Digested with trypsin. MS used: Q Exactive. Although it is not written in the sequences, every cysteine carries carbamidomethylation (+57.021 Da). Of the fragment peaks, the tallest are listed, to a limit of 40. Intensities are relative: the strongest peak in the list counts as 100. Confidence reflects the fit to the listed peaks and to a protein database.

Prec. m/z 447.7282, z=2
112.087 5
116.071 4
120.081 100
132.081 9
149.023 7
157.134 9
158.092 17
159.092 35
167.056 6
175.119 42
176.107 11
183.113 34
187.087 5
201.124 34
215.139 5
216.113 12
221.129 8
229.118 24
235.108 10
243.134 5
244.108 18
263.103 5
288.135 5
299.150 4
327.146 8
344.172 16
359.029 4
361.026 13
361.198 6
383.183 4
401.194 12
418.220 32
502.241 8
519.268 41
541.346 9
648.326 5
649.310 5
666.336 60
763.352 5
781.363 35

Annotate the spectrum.
175.12 -> y(1), 361.20 -> y(2), 418.22 -> y(3), 519.27 -> y(4), 666.34 -> y(5), 781.36 -> y(6), 229.12 -> b(2), 158.09 -> y(1)-NH3, 344.17 -> y(2)-NH3, 401.19 -> y(3)-NH3, 502.24 -> y(4)-NH3, 648.33 -> y(5)-H2O, 649.31 -> y(5)-NH3, 763.35 -> y(6)-H2O, 201.12 -> a(2), 216.11 -> internal GW-CO, 235.11 -> internal DF-CO, 244.11 -> internal GW, 263.10 -> internal DF, 112.09 -> immonium R-NH3, 120.08 -> immonium F, 159.09 -> immonium W

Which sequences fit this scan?
LDFTGWR (0.99)

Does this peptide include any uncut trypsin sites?
None were missed.

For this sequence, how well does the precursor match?
The calculated value is m/z 447.7271, and the resulting error is +2.6 ppm.

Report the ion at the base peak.
Peak at m/z 120.081, assigned immonium F: the immonium ion of phenylalanine.

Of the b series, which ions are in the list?
b2.